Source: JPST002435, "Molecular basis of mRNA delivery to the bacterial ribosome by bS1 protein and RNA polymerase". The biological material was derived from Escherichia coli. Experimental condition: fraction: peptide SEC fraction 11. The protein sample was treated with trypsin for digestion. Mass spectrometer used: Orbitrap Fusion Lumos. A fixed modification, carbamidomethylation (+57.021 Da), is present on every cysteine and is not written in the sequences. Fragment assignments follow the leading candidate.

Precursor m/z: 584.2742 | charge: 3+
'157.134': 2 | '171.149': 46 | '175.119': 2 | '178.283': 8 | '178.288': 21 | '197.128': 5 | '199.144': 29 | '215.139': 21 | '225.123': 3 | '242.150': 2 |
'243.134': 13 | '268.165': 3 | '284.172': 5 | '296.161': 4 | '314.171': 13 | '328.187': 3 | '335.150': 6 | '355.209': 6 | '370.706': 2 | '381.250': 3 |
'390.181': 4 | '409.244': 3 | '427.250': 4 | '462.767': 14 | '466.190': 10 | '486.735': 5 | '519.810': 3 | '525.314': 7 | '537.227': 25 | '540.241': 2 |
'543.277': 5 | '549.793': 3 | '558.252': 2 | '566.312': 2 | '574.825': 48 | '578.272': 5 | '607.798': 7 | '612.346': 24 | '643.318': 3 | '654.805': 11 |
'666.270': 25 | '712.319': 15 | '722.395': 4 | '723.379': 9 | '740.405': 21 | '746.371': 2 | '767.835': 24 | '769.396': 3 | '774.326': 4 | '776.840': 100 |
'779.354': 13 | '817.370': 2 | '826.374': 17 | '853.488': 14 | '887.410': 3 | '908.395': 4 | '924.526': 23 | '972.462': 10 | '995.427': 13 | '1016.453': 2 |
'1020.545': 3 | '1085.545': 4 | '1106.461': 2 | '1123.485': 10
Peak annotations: 175.119 [y1 +R]; 335.150 [y2 +C]; 466.190 [y3 +M]; 537.227 [y4 +A]; 666.270 [y5 +E]; 779.354 [y6 +L]; 390.181 [y6++]; 908.395 [y7 +E]; 995.427 [y8 +S]; 1123.485 [y9 +Q]; 654.805 [y11++ +GK]; 712.319 [y12++ +D]; 776.840 [y13++ +E]; 826.374 [y14++ +V]; 199.144 [b2 +VV]; 328.187 [b3 +E]; 972.462 [b9]; 486.735 [b9++]; 1085.545 [b10 +L]; 543.277 [b10++]; 607.798 [b11++ +E]; 643.318 [b12++ +A]; 1106.461 [y9-NH3]; 767.835 [y13-H2O++]; 817.370 [y14-H2O++]; 171.149 [a2]; 578.272 [precursor-H2O+++]; 215.139 [internal EL-CO]; 225.123 [internal EL-H2O]; 243.134 [internal EL]; 296.161 [internal LEA-H2O]; 314.171 [internal LEA]
Putative peptide: VVEDGKQSELEAMCR
Assignment confidence: almost certain, 99%
Modifications: only the fixed ones
Chemical formula: C70H119N21O27S2
Explained intensity: 64%
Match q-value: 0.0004
Protein match: Phosphoenolpyruvate carboxylase (ppc, Q8X743)
Location: 741-755